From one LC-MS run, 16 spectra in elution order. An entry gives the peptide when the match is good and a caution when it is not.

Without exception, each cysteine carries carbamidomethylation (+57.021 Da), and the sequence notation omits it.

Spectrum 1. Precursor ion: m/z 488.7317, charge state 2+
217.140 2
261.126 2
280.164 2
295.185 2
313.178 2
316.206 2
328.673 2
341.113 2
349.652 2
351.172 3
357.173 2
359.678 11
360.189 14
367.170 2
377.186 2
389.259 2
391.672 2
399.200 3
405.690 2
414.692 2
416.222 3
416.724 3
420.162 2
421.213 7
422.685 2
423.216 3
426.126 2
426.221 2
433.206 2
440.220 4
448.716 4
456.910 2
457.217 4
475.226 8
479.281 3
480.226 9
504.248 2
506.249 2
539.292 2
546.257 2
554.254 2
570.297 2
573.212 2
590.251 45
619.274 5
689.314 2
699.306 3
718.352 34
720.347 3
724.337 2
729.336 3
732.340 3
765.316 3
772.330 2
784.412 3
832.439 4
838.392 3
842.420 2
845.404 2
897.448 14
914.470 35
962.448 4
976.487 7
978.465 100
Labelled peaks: no ion series assigned
Best match: no reliable match

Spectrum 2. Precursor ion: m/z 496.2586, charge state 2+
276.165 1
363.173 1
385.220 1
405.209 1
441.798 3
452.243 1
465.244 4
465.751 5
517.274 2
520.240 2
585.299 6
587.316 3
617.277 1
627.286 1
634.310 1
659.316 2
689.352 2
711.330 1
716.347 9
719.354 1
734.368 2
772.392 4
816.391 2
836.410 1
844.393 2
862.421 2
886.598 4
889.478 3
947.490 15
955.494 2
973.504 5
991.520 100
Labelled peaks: {"y2": 276.165, "y3": 405.209, "y4": 520.240, "b5": 587.316, "y5-NH3": 659.316, "b6": 716.347, "y6-NH3": 772.392, "parent": 991.520}
Best match: TTLRDETR
Probability: 0.65
Also possible: none close

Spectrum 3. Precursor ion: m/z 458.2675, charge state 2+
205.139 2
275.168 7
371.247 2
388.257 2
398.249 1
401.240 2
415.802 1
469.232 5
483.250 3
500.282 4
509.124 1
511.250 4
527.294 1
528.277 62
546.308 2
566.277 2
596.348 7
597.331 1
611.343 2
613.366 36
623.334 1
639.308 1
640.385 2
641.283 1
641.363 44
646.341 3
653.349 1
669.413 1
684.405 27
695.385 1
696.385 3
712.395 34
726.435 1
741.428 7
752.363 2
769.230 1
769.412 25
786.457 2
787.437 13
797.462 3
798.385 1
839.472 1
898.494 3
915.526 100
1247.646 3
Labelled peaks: {"y3": 275.168, "a3": 371.247, "y4": 388.257, "a4": 500.282, "b4-NH3": 511.250, "b4": 528.277, "a5": 613.366, "b5": 641.363, "y6": 646.341, "a6": 684.405, "b6-NH3": 695.385, "b6": 712.395, "y7-H2O": 741.428, "b7": 769.412, "parent": 915.526}
Best match: RIEEIAGK
Probability: 0.75
Also possible: none close

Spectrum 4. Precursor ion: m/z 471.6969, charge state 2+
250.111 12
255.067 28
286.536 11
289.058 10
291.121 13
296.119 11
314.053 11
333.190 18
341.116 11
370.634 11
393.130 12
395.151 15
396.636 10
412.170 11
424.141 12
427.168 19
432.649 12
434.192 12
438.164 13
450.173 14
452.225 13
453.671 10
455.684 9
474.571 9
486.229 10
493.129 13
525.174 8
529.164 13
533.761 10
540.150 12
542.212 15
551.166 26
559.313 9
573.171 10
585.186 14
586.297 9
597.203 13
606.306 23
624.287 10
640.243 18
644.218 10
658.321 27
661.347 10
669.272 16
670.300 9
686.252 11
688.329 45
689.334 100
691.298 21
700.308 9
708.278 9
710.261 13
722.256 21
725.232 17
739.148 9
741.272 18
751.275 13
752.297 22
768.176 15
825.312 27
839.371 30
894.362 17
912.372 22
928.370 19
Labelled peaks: no ion series assigned
Best match: unassigned

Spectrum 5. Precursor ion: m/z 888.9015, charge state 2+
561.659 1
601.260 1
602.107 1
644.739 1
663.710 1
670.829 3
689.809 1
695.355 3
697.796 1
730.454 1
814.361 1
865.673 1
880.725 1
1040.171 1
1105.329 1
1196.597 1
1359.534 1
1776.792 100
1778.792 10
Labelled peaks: no ion series assigned
Best match: none found

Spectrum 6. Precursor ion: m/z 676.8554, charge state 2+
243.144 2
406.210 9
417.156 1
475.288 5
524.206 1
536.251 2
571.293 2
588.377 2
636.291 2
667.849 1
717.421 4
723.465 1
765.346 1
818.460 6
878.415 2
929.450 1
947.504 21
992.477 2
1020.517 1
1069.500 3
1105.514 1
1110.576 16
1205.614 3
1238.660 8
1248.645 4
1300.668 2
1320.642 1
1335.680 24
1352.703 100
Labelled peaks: no ion series assigned
Best match: no peptide assigned

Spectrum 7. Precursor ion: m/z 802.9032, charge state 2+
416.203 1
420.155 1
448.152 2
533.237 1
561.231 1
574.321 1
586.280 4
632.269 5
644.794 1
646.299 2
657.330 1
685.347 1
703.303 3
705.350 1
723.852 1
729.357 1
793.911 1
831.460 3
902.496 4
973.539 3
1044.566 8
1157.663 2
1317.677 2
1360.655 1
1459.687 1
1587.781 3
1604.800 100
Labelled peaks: {"y5": 703.303, "b6": 831.460, "b7": 902.496, "parent": 1604.800}
Best match: ERRLEFAFEHDR
Probability: 0.50
Also possible: none close

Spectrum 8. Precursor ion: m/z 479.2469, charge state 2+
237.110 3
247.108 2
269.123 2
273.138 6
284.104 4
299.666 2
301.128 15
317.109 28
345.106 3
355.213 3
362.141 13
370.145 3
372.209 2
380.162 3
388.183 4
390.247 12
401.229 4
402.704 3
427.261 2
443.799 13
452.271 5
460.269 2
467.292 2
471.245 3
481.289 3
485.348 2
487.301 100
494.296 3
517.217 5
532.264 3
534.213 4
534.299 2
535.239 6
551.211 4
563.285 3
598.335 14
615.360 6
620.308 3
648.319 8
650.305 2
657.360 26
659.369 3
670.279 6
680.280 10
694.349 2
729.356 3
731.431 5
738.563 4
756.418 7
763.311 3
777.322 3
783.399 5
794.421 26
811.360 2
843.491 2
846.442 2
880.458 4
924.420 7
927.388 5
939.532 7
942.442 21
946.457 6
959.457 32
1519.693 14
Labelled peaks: {"a2": 273.138, "b2": 301.128, "y4": 494.296, "y5": 657.360, "b5-H2O": 680.280, "y6": 794.421}
Best match: YHYSFLK
Probability: 0.50
Also possible: none close

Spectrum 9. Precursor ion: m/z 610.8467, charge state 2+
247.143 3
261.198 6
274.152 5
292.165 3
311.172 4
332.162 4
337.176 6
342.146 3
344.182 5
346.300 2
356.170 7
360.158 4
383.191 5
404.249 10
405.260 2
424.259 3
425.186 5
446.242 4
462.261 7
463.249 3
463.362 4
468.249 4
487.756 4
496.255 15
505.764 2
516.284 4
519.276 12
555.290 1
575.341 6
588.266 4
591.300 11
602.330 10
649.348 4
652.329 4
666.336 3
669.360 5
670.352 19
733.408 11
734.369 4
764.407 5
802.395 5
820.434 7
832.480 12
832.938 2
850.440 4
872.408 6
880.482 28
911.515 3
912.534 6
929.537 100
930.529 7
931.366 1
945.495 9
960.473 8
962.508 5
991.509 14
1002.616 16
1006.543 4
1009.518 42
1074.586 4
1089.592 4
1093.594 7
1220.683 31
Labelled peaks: {"b2-H2O": 274.152, "b2": 292.165, "b4": 446.242, "y4": 462.261, "y5": 575.341, "parent-NH3²⁺": 602.330, "y8": 832.480, "y9-H2O": 911.515, "y9": 929.537, "b10": 1074.586}
Best match: KYPGVTISDIK
Probability: 0.80
Also possible: none close

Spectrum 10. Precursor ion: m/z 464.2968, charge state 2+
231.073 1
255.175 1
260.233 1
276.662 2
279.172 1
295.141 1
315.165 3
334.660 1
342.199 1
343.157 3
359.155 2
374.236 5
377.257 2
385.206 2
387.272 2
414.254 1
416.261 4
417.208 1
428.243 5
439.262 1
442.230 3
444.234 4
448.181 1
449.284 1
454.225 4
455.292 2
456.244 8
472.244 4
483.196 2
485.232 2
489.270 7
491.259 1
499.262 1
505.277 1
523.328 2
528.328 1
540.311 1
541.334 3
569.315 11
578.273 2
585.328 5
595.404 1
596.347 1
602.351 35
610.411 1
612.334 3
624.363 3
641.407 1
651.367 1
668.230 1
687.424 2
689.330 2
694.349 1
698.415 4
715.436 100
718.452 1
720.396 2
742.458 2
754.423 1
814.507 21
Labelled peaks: {"y3": 374.236, "parent-H2O²⁺": 455.292, "int(ILDN)": 456.244, "y4-NH3": 472.244, "y4": 489.270, "y5-NH3": 585.328, "y5": 602.351, "b6-NH3": 651.367, "y6-NH3": 698.415, "y6": 715.436, "y7": 814.507}
Best match: LVILDNIK
Probability: 0.95
Also possible: none close
Monoisotopic mass: 926.5801 Da
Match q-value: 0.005
Taxon: Flavobacterium johnsoniae
Stretches of unproven order: N6-K8

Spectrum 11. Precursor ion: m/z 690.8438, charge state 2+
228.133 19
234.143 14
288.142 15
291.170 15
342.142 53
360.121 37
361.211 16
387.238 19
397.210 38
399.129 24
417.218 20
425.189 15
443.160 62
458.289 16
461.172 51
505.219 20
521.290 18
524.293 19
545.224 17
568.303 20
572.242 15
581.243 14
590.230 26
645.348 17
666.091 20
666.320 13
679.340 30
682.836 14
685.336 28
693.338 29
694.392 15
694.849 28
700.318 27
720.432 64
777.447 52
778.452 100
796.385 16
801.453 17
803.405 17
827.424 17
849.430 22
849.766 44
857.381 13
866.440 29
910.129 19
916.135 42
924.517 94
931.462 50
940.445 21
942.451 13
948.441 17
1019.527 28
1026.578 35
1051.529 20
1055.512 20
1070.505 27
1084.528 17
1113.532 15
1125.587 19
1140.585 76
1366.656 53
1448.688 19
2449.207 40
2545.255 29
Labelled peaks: no ion series assigned
Best match: none found

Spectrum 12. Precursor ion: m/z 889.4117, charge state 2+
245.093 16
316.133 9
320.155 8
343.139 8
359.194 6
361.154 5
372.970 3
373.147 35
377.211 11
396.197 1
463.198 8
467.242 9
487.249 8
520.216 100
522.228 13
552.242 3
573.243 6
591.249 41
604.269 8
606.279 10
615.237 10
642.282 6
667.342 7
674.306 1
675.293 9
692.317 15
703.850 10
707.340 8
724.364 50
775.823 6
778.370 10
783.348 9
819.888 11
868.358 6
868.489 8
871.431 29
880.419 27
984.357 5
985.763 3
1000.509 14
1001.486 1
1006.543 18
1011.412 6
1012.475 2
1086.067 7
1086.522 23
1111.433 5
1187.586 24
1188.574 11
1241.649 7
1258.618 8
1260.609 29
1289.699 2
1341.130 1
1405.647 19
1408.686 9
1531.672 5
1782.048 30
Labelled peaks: no ion series assigned
Best match: none found

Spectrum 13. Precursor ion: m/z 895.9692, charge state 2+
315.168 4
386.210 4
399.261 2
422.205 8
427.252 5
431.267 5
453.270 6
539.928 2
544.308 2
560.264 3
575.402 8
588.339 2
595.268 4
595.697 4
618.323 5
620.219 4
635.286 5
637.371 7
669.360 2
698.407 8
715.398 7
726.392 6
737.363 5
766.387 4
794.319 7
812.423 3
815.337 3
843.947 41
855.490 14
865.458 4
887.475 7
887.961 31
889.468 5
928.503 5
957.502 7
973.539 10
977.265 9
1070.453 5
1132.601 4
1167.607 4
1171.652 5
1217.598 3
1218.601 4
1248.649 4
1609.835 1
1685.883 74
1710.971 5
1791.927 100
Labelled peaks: no ion series assigned
Best match: no peptide assigned

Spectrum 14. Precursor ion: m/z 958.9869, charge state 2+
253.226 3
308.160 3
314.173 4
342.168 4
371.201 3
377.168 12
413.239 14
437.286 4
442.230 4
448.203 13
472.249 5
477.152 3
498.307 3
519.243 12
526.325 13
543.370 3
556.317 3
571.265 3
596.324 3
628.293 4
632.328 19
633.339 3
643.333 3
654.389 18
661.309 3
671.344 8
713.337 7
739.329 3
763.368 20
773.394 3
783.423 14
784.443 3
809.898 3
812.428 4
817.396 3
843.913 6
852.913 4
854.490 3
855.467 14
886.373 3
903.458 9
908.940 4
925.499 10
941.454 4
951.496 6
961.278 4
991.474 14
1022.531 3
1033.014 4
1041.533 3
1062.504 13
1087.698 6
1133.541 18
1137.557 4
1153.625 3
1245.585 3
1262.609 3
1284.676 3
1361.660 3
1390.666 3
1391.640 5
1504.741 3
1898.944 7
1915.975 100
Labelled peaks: {"int(IAE)": 314.173, "y3": 377.168, "b4": 413.239, "int(AELQ)": 442.230, "y4": 448.203, "y5": 519.243, "b5": 526.325, "y6": 632.328, "b6": 654.389, "y7": 763.368, "b7": 783.423, "y16-NH3²⁺": 843.913, "y17²⁺": 908.940, "b9": 925.499, "y9": 991.474, "b10-H2O": 1022.531, "y10": 1062.504, "y11": 1133.541, "b11": 1153.625, "y12-NH3": 1245.585, "y12": 1262.609, "b12": 1284.676, "y13": 1390.666, "parent": 1915.975}
Best match: VIAELQEAADLMLAADDK via the M+1 peak
Probability: 0.90
Also possible: none close
Monoisotopic mass: 1914.9608 Da
Stretches of unproven order: I2-E4, D10-L11, D16-K18

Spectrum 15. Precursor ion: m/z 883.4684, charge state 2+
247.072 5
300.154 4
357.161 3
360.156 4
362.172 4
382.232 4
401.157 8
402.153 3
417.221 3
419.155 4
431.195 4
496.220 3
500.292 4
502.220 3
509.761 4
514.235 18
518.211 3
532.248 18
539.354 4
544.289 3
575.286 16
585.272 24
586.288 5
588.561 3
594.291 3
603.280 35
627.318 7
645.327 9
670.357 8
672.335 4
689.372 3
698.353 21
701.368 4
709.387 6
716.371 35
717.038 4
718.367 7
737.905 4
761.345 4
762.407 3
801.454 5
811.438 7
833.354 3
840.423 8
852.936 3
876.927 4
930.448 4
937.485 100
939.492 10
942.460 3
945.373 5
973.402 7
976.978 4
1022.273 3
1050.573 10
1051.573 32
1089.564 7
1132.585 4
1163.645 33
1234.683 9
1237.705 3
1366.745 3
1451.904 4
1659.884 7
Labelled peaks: no ion series assigned
Best match: no confident match

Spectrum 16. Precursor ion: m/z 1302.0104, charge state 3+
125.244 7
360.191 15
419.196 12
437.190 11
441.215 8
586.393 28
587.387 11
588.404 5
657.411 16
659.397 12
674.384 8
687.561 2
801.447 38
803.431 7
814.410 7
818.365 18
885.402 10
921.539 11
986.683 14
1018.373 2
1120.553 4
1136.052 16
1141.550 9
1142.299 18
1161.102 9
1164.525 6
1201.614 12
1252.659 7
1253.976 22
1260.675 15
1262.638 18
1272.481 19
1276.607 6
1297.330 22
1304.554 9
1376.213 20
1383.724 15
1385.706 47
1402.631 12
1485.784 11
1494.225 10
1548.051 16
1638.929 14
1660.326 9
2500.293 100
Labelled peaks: no ion series assigned
Best match: unassigned

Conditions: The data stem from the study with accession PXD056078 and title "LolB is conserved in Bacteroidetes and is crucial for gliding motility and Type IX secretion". Taxon: Flavobacterium johnsoniae. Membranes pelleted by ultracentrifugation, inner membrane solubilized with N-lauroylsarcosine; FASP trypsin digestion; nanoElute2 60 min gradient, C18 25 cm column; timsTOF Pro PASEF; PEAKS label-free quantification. Cleaved with trypsin. MS/MS acquired on timsTOF Pro.